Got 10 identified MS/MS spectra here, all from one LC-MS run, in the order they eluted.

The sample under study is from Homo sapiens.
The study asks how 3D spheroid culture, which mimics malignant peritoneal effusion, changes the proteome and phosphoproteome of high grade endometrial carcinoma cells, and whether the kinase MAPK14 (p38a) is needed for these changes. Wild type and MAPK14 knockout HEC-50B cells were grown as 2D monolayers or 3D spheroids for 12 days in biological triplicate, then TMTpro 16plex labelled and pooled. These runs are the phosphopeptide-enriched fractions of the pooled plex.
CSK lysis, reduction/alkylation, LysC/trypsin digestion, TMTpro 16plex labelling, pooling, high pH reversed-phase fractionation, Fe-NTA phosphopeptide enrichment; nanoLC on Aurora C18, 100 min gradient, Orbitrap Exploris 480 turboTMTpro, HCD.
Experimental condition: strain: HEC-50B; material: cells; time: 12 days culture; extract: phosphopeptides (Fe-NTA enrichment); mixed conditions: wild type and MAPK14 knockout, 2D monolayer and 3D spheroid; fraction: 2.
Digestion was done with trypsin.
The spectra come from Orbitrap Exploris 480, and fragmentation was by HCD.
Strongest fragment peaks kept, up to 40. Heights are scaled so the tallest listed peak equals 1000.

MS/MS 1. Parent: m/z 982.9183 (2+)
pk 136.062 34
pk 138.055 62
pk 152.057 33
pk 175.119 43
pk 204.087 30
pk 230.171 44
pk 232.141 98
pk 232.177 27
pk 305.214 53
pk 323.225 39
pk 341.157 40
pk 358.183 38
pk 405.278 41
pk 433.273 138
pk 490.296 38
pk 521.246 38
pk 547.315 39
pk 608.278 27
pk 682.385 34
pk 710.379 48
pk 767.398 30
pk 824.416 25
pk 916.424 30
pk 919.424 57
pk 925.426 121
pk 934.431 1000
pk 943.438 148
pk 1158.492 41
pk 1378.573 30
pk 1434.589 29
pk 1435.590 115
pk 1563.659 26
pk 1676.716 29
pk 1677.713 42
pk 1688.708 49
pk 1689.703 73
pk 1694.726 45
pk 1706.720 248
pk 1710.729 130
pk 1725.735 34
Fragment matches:
| m/z | ion |
|---|---|
| 175.119 | y1 |
| 232.141 | y2 |
| 305.214 | cleaved tag |
| 358.183 | y4-H3PO4 |
| 405.278 | a1 |
| 433.273 | b1 |
| 490.296 | b2 |
| 521.246 | y5-H3PO4 |
| 547.315 | b3 |
| 608.278 | y6-H3PO4 |
| 682.385 | a4 |
| 710.379 | b4 |
| 767.398 | b5 |
| 824.416 | b6 |
| 1434.589 | y16-H3PO4 |
Peptide candidates:
  [TMTpro]-QGGYGGSSSSSSYGS[Phospho]GR	95%

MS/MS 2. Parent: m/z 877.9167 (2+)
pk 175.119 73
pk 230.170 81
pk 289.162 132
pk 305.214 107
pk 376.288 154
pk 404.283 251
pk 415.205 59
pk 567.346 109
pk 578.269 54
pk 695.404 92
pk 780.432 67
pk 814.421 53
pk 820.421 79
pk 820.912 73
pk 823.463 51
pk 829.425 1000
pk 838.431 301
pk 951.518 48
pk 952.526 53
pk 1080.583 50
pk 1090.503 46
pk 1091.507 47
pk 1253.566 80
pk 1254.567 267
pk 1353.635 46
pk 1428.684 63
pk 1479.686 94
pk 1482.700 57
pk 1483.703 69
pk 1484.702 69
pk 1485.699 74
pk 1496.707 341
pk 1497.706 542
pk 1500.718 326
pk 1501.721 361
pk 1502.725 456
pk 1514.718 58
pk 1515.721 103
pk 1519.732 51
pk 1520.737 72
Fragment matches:
| m/z | ion |
|---|---|
| 175.119 | y1 |
| 289.162 | y3 |
| 305.214 | cleaved tag |
| 376.288 | a1 |
| 404.283 | b1 |
| 415.205 | y5-H3PO4 |
| 567.346 | b2 |
| 578.269 | y6-H3PO4 |
| 695.404 | b3 |
| 823.463 | b4 |
| 951.518 | b5 |
| 952.526 | b5 iso1 |
| 1090.503 | y10-H3PO4 |
| 1091.507 | y10-H3PO4 iso1 |
| 1253.566 | y11-H3PO4 |
Peptide candidates:
  [TMTpro]-VYQQQQYGS[Phospho]GGR	99%
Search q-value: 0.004

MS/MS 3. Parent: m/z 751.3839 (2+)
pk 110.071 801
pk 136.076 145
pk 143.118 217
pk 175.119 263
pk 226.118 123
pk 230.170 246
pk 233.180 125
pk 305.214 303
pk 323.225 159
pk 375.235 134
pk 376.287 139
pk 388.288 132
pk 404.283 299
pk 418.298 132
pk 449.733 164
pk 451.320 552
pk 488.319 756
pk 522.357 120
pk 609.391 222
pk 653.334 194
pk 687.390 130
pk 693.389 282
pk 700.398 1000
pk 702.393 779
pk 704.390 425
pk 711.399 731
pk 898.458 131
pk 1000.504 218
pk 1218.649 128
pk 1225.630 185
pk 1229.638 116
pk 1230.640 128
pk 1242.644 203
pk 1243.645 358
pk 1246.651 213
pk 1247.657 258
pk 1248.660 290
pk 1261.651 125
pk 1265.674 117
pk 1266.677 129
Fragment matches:
| m/z | ion |
|---|---|
| 175.119 | y1 |
| 305.214 | cleaved tag |
| 375.235 | y3 |
| 376.287 | a1 |
| 404.283 | b1 |
| 488.319 | y4 |
| 700.398 | y6 |
| 702.393 | parent-H3PO4²⁺ |
| 704.390 | b5-H3PO4 |
| 1000.504 | y10-H3PO4 |
Peptide candidates:
  [TMTpro]-VSGSS[Phospho]PDLVTR	85%
  [TMTpro]-VSGS[Phospho]SPDLVTR	10%
Too few site-determining ions to place the modification firmly.
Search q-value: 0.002

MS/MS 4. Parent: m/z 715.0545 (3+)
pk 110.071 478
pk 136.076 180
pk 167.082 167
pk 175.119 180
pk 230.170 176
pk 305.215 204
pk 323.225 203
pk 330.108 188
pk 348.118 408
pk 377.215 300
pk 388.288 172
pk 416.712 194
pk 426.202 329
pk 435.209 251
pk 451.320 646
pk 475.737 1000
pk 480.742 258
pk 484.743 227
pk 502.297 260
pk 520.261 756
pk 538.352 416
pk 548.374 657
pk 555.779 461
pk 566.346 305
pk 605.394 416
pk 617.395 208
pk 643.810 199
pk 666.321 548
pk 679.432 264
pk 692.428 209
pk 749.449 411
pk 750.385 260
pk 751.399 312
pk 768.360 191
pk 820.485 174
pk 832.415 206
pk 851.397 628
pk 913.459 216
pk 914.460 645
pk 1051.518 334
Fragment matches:
| m/z | ion |
|---|---|
| 305.215 | cleaved tag |
| 451.320 | y1 |
| 502.297 | b3-H3PO4 |
| 548.374 | y2 |
| 605.394 | y3 |
| 692.428 | y4 |
| 749.449 | y5 |
| 768.360 | b5 |
| 820.485 | y6 |
| 851.397 | b6-H2O |
Peptide candidates:
  [TMTpro]-GAS[Phospho]PATVAAAAAAGSGPK[TMTpro]	90%
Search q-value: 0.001

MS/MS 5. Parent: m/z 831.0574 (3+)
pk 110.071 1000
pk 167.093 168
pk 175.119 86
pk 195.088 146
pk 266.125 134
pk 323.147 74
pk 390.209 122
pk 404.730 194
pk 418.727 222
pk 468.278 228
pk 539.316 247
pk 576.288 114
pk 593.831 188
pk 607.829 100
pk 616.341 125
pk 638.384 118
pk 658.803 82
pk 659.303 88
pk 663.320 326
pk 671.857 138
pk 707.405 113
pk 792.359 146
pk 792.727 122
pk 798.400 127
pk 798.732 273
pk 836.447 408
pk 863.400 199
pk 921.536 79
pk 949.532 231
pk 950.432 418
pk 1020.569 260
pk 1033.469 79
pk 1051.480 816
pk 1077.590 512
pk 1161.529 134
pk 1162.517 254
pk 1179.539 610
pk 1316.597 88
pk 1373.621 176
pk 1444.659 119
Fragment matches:
| m/z | ion |
|---|---|
| 110.071 | H immonium |
| 167.093 | internal GH-CO |
| 175.119 | y1 |
| 195.088 | internal GH |
| 266.125 | internal HQ |
| 323.147 | internal GHQ |
| 390.209 | y4 |
| 468.278 | b1 |
| 539.316 | b2 |
| 576.288 | y5 |
| 607.829 | b9-H3PO4²⁺ |
| 638.384 | b3 |
| 658.803 | y12²⁺ |
| 659.303 | y12²⁺ iso1 |
| 663.320 | y6 |
| 671.857 | b10-H3PO4²⁺ |
| 707.405 | b4-H3PO4 |
| 792.359 | y7 |
| 798.400 | parent-H3PO4³⁺ |
| 798.732 | parent-H3PO4³⁺ iso1 |
| 836.447 | b5-H3PO4 |
| 863.400 | y8 |
| 949.532 | b6-H3PO4 |
| 950.432 | y9 |
| 1020.569 | b7-H3PO4 |
| 1033.469 | y10-H2O |
| 1051.480 | y10 |
| 1077.590 | b8-H3PO4 |
| 1161.529 | y11-H2O |
| 1162.517 | y11-NH3 |
| 1179.539 | y11 |
| 1316.597 | y12 |
| 1373.621 | y13 |
| 1444.659 | y14 |
Peptide candidates:
  [TMTpro]-YAVS[Phospho]ELAGHQTSAESWGTGR	99%
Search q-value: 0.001

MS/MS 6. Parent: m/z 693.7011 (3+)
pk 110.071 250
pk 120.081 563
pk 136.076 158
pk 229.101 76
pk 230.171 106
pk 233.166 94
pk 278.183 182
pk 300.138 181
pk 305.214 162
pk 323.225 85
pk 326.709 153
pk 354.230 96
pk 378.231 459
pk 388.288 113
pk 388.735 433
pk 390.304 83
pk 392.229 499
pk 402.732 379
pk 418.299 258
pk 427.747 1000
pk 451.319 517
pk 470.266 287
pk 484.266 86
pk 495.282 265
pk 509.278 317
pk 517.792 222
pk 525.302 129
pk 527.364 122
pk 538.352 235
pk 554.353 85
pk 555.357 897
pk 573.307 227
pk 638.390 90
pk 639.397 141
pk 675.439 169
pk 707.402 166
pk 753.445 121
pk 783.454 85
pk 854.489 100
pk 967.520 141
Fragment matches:
| m/z | ion |
|---|---|
| 120.081 | F immonium |
| 136.076 | Y immonium |
| 305.214 | cleaved tag |
| 451.319 | y1 |
| 525.302 | b2 |
| 538.352 | y2 |
| 638.390 | b3 |
| 639.397 | y3 |
| 707.402 | b4-H3PO4 |
| 753.445 | y4 |
| 967.520 | b6-H3PO4 |
Peptide candidates:
  [TMTpro]-GYIS[Phospho]PYFINTSK[TMTpro] as its M+1 isotope	99%
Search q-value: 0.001

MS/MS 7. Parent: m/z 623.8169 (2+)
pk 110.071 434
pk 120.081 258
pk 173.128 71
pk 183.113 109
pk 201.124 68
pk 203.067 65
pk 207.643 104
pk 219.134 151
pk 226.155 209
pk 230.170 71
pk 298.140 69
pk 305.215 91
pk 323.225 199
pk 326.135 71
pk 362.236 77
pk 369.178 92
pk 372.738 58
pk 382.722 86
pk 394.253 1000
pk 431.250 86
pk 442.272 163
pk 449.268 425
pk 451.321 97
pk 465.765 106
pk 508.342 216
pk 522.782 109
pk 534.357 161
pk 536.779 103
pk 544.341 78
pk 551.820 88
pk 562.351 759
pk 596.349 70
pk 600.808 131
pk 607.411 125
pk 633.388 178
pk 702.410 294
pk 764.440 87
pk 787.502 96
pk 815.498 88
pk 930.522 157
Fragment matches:
| m/z | ion |
|---|---|
| 201.124 | y2-H2O |
| 219.134 | y2 |
| 305.215 | cleaved tag |
| 362.236 | b1 |
| 449.268 | b2 |
| 534.357 | a3 |
| 544.341 | b3-H2O |
| 562.351 | b3 |
| 633.388 | b4 |
| 702.410 | b5-H3PO4 |
| 815.498 | b6-H3PO4 |
| 930.522 | b7-H3PO4 |
Peptide candidates:
  [TMTpro]-GSLAS[Phospho]LDSL	99%
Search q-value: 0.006

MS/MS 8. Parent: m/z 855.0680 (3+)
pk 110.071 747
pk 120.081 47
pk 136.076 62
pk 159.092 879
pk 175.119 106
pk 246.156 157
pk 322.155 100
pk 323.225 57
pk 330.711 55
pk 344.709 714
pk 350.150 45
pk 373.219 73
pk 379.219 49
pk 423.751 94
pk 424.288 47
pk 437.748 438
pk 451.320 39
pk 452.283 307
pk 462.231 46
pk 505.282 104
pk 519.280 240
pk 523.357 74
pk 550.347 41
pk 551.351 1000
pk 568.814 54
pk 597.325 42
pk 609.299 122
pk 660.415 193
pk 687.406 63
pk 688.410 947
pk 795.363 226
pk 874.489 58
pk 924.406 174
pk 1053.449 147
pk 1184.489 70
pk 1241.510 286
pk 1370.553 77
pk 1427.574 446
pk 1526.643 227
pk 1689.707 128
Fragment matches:
| m/z | ion |
|---|---|
| 110.071 | H immonium |
| 120.081 | F immonium |
| 136.076 | Y immonium |
| 159.092 | W immonium |
| 175.119 | y1 |
| 246.156 | y2 |
| 322.155 | internal WY-CO |
| 344.709 | b3²⁺ |
| 350.150 | internal WY |
| 424.288 | a1 |
| 437.748 | b4²⁺ |
| 452.283 | b1 |
| 462.231 | y4 |
| 519.280 | b5²⁺ |
| 523.357 | a2 |
| 551.351 | b2 |
| 568.814 | b6²⁺ |
| 597.325 | b7²⁺ |
| 609.299 | y5 |
| 660.415 | a3 |
| 688.410 | b3 |
| 795.363 | y7 |
| 874.489 | b4 |
| 924.406 | y8 |
| 1053.449 | y9 |
| 1184.489 | y10 |
| 1241.510 | y11 |
| 1370.553 | y12 |
| 1427.574 | y13 |
| 1526.643 | y14 |
| 1689.707 | y15 |
Peptide candidates:
  [TMTpro]-FVHWYVGEGMEEGEFSEAR	99%
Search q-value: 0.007

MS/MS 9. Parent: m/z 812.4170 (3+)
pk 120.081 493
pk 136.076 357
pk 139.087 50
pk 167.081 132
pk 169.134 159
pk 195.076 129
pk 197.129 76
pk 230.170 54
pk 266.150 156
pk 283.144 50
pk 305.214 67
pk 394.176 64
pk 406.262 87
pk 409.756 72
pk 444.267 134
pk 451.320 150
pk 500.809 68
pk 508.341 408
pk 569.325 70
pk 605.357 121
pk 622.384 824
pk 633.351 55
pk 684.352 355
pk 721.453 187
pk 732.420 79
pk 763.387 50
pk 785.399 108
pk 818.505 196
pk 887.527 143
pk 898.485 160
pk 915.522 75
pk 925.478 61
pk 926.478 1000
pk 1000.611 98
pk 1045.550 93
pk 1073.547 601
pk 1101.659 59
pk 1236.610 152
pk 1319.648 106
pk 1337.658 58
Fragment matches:
| m/z | ion |
|---|---|
| 120.081 | F immonium |
| 136.076 | Y immonium |
| 169.134 | internal PV-CO |
| 197.129 | internal PV |
| 305.214 | cleaved tag |
| 406.262 | b1 |
| 409.756 | y5²⁺ |
| 444.267 | y6-H3PO4²⁺ |
| 451.320 | y1 |
| 500.809 | y7-H3PO4²⁺ |
| 508.341 | y2 |
| 569.325 | b2 |
| 605.357 | y3-NH3 |
| 622.384 | y3 |
| 684.352 | b3 |
| 721.453 | y4 |
| 818.505 | y5 |
| 887.527 | y6-H3PO4 |
| 898.485 | a5 |
| 926.478 | b5 |
| 1000.611 | y7-H3PO4 |
| 1045.550 | a6 |
| 1073.547 | b6 |
| 1101.659 | y8-H3PO4 |
| 1236.610 | b7 |
| 1319.648 | b8-H2O |
| 1337.658 | b8 |
Peptide candidates:
  [TMTpro]-TYDEIFYTLS[Phospho]PVNGK[TMTpro]	99%
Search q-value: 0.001

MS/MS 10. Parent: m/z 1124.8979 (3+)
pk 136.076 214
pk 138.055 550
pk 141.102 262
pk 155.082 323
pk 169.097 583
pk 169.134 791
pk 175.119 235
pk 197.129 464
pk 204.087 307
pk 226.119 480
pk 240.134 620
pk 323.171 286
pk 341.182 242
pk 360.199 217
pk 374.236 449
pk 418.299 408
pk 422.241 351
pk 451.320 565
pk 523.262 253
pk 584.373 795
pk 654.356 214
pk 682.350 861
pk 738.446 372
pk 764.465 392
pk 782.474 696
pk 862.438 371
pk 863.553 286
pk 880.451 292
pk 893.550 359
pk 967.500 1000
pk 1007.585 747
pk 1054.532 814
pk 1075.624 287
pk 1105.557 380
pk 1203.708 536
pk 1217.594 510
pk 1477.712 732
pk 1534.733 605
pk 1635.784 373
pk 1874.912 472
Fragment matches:
| m/z | ion |
|---|---|
| 136.076 | Y immonium |
| 141.102 | internal AP-CO |
| 155.082 | internal PG |
| 169.097 | internal AP |
| 169.134 | internal PV-CO |
| 175.119 | y1 |
| 197.129 | internal PV |
| 226.119 | internal PGA |
| 240.134 | internal PAA |
| 323.171 | internal PGAP |
| 341.182 | internal PAAT |
| 360.199 | y3 |
| 422.241 | internal PGAPV |
| 523.262 | y4 |
| 584.373 | b3-H3PO4 |
| 654.356 | a3 |
| 682.350 | b3 |
| 782.474 | b5-H3PO4 |
| 862.438 | b5-H2O |
| 880.451 | b5 |
| 967.500 | y8 |
| 1007.585 | b8-H3PO4 |
| 1054.532 | y9 |
| 1105.557 | b8 |
| 1203.708 | b10-H3PO4 |
| 1217.594 | y10 |
| 1477.712 | y12 |
| 1534.733 | y13 |
| 1635.784 | y14 |
| 1874.912 | y17 |
Peptide candidates:
  [TMTpro]-S[Phospho]PLPTPGAPVPVPAATGPYYSPYALYGQR as its M+1 isotope	90%
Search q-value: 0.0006